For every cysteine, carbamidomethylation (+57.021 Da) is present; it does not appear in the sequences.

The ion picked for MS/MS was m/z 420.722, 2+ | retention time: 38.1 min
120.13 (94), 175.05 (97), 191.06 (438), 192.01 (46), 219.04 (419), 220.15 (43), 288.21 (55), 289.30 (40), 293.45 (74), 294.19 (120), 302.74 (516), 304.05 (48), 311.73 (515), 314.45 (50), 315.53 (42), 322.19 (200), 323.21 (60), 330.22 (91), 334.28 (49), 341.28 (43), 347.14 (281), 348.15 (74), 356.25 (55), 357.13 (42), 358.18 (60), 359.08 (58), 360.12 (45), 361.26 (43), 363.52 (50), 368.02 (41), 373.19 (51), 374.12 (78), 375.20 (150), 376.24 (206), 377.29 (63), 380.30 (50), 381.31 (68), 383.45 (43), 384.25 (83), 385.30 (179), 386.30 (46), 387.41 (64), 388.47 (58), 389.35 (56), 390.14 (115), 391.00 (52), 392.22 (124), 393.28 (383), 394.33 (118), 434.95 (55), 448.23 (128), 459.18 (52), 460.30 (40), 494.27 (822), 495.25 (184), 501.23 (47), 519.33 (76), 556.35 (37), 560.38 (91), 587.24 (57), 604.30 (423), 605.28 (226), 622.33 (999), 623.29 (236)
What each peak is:
F immonium 120.13
y1 175.05
a2 191.06
b2 219.04
y5(2+) 311.73
y2 322.19
b3-NH3 330.22
b3 347.14
y3-H2O 375.20
y3-NH3 or y6-H2O(2+) 376.24
y6(2+) 385.30
y3 393.28
y3 13C 394.33
b4 448.23
y4 494.27
y4 13C 495.25
b5-H2O 501.23
b5 519.33
y5 622.33
y5 13C 623.29
Candidate sequences:
1. AFQTAFR (0.99)
PTMs: none
Explained intensity: 61%
Backbone bonds with an ion: 6 of 6
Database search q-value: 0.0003
Precursor neutral mass: 839.429 Da
Residues whose order the peaks leave open: none

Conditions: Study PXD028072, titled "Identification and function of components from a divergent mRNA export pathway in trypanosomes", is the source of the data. Taxonomy: Trypanosoma cruzi Dm28c. Recorded for this sample: strain: Dm28c; genotype: wild type. Proteolytic enzyme: trypsin. Source instrument: LTQ Orbitrap XL ETD. Low-resolution MS/MS; allow 0.5 m/z on fragment masses.